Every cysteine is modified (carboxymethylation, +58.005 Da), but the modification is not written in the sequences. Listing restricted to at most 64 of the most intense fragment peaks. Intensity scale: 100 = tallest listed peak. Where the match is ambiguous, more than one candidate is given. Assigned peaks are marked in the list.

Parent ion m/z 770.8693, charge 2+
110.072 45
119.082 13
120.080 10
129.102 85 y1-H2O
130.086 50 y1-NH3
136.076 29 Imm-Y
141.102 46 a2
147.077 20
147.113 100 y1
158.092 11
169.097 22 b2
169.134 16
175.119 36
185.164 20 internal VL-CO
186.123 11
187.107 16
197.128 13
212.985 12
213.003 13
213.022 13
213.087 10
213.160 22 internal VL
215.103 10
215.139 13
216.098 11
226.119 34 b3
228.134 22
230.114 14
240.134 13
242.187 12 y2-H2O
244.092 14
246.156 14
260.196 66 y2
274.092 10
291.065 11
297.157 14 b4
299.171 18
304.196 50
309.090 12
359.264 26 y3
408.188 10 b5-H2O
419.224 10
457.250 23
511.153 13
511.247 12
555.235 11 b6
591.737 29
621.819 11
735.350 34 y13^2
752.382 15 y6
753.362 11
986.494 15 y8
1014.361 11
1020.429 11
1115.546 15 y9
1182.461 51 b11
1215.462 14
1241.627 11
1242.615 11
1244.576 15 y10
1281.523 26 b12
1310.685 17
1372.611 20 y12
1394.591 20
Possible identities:
#1 APGAEEYAQQDVLK with a sodium ion in place of a proton (+21.982 Da); the site is not settled [90%]
Protein match: 2',3'-cyclic-nucleotide 3'-phosphodiesterase (CNP, A0A8I3X301) | Neutral mass: 1539.724 Da

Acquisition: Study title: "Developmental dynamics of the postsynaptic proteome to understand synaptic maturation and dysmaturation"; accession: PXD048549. The study covers Callithrix jacchus and Mus musculus. Sample conditions: health: normal; time: adult; extract: postsynaptic density fraction. Proteolysis: trypsin. Instrument used: Q Exactive HF-X. Fragmentation used: HCD.